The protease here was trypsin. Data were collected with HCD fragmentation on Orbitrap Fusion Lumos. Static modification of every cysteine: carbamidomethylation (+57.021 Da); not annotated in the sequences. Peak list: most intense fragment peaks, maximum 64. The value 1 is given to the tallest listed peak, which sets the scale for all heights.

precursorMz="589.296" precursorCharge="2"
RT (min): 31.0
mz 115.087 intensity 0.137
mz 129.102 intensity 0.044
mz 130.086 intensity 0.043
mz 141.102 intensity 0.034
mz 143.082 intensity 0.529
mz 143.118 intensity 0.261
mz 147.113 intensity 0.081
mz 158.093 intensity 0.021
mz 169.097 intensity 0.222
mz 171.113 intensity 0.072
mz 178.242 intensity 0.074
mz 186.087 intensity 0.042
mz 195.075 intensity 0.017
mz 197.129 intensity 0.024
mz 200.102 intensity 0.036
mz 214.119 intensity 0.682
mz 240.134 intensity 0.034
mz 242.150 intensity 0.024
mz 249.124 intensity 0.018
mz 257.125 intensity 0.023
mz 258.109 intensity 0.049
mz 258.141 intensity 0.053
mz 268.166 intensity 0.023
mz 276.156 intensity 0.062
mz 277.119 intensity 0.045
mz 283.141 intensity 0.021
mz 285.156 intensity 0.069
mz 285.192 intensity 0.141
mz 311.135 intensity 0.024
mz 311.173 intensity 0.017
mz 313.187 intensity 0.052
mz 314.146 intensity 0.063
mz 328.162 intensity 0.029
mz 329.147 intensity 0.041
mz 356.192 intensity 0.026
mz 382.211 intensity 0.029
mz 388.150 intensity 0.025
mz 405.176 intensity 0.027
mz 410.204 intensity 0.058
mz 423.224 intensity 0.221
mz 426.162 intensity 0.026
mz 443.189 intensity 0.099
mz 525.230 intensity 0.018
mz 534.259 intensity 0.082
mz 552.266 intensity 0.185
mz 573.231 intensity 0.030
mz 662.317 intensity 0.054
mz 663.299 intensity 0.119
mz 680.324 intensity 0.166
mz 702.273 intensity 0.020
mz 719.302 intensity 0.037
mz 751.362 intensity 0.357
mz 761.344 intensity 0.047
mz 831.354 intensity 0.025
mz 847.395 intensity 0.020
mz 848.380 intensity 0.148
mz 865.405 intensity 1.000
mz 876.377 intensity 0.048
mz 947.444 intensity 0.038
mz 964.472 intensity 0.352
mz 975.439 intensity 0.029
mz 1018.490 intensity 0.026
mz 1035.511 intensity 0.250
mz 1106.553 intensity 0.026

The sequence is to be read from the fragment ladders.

Precursor (2+) at m/z 589.296: neutral mass 1176.577 Da.

y ladder as read from the C-terminus, with water plus a proton (19.018) as the base:
y1 147.113: +128.095 = K
y2 276.156: +129.043 = E
y3 423.224: +147.068 = F
y4 552.266: +129.042 = E
y5 680.324: +128.058 = Q
y6 751.362: +71.038 = A
y7 865.405: +114.043 = N
y8 964.472: +99.067 = V
y9 1035.511: +71.039 = A
y10 1106.553: +71.042 = A
The gap from the last y ion to the whole peptide (MH+) is 71.03, which corresponds to A

In the b series, reading runs from the N-terminus and begins at a proton (1.007):
b2 143.082: +142.075 = tentatively A + A
b3 214.119: +71.037 = A
b4 313.187: +99.068 = V

The spectrum is assigned to AAAVNAQEFEK, calculated mass 1176.578 Da.

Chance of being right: 99%
Assignments: a2 (115.087); y1-H2O (129.102); y1-NH3 (130.086); b2 (143.082); int(AV-CO) (143.118); y1 (147.113); int(NA-CO) (158.093); int(AV) (171.113); int(NA) (186.087); int(AQ) (200.102); b3 (214.119); int(AAV) (242.150); int(EF-CO) (249.124); int(QE) (258.109); y2 (276.156); int(EF) (277.119); int(AVN) (285.156); a4 (285.192); int(AQE-H2O) (311.135); b4 (313.187); int(NAQ) (314.146); int(AQE) (329.147); int(AAVN) (356.192); int(QEF) (405.176); b5-NH3 (410.204); y3 (423.224); int(NAQE) (443.189); y4-H2O (534.259); y4 (552.266); y5-H2O (662.317); y5-NH3 (663.299); y5 (680.324); y6 (751.362); y7-H2O (847.395); y7-NH3 (848.380); y7 (865.405); y8-NH3 (947.444); y8 (964.472); y9-NH3 (1018.490); y9 (1035.511); y10 (1106.553)